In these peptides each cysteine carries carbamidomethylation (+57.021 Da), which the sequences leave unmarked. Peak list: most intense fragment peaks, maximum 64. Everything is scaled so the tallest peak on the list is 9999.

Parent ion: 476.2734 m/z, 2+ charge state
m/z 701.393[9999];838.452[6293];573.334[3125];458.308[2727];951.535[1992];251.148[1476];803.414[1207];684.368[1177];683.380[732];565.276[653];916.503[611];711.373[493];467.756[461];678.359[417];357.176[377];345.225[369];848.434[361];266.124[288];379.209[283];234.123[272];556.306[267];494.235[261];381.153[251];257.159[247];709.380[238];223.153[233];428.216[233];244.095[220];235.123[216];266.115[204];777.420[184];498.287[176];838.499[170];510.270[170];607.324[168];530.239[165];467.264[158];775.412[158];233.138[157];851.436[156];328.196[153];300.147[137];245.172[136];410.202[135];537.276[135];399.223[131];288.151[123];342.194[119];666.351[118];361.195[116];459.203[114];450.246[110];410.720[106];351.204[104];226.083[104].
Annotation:
223.153	a2
233.138	b2-H2O
251.148	b2
328.196	y3-NH3
342.194	y7-H2O^2
345.225	y3
351.204	y7^2
357.176	GDAI internal
381.153	HGDA internal
410.720	y8-H2O^2
458.308	y4
467.264	parent-H2O^2
467.756	parent-NH3^2
494.235	b5
607.324	b6
683.380	y7-H2O
684.368	y7-NH3
701.393	y7
777.420	b8
838.452	y8
951.535	parent
Best candidate: LHGDAIGLR (likely)

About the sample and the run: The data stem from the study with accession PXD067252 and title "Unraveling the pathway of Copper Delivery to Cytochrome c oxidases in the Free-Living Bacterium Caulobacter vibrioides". This sample is of Caulobacter vibrioides NA1000 origin. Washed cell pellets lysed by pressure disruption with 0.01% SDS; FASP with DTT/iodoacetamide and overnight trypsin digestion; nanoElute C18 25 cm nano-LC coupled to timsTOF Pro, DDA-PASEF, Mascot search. Sample conditions: strain: NA1000; material: whole cells. Digestion enzyme: trypsin. The instrument used was timsTOF Pro.